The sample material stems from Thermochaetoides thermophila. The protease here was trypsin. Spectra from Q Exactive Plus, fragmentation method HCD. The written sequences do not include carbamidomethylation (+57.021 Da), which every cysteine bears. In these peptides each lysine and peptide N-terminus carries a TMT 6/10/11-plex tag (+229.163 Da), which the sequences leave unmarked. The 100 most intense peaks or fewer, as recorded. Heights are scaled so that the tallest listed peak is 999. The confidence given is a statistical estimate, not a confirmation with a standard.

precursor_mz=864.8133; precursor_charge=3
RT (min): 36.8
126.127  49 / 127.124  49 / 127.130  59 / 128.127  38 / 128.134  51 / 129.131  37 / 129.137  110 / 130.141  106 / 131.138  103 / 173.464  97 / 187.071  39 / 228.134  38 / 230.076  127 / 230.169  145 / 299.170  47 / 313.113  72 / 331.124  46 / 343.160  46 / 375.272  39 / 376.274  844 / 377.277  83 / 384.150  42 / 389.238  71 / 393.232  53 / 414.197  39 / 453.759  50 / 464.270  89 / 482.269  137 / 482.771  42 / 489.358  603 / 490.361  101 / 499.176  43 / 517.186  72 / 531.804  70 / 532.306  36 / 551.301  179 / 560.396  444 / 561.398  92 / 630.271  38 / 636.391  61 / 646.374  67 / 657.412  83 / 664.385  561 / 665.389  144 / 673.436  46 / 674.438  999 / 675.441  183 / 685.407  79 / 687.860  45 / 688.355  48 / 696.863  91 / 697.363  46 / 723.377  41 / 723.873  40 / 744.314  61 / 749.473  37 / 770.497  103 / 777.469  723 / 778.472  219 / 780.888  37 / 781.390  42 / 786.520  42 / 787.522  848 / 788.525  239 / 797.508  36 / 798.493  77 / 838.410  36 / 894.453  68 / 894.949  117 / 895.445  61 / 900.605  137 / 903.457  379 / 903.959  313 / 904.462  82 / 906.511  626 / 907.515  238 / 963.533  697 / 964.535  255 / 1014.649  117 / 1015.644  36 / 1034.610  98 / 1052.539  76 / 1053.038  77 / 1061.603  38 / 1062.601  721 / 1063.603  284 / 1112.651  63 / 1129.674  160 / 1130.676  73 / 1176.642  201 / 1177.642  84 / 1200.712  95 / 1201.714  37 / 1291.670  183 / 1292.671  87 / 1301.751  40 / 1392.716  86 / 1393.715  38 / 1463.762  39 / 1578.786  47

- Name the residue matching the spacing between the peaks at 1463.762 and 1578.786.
  Gap 115.024: aspartate (D), residue mass 115.027.

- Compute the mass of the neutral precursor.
  2591.418 Da, calculated as (m/z − 1.00728) × 3.

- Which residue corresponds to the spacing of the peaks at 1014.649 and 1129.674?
  The spacing comes out at 115.025. That corresponds to aspartate (D), residue mass 115.027.

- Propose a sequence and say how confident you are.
  1. YASIIEGVNDTADNLLNAIK 0.99

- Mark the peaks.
  674.438 y4+; 787.522 y5+; 376.274 y1+; 777.469 b5+; 1062.601 b8+; 963.533 b7+; 906.511 b6+; 489.358 y2+; 664.385 b4+; 560.396 y3+; 1063.603 b8+ isotope; 964.535 b7+ isotope; 788.525 y5+ isotope; 907.515 b6+ isotope; 778.472 b5+ isotope; 1176.642 b9+; 675.441 y4+ isotope; 1291.670 b10+; 551.301 b3+; 1129.674 y8+; 230.169 cleaved tag; 665.389 b4+ isotope; 900.605 y6+; 230.076 int ND; 1014.649 y7+; 129.137 tag reporter; 130.141 tag reporter; 131.138 tag reporter; 770.497 y5-NH3+; 490.361 y2+ isotope; 1034.610 a8+; 1200.712 y9+; 561.398 y3+ isotope; 464.270 b2+; 1292.671 b10+ isotope; 1392.716 b11+; 1177.642 b9+ isotope; 657.412 y4-NH3+; 377.277 y1+ isotope; 1130.676 y8+ isotope; 313.113 int NDT-H2O; 646.374 b4-H2O+; 1112.651 y8-NH3+; 636.391 a4+; 127.130 tag reporter; 393.232 b1+; 128.134 tag reporter; 127.124 tag reporter; 126.127 tag reporter; 1578.786 b13+; 299.170 int LNA; 343.160 int DNL; 331.124 int NDT; 1301.751 y10+; 1463.762 b12+; 414.197 int ADNL; 187.071 int EG; 228.134 int NL; 1393.715 b11+ isotope; 128.127 tag reporter; 1201.714 y9+ isotope; 129.131 tag reporter; 749.473 a5+; 1015.644 y7+ isotope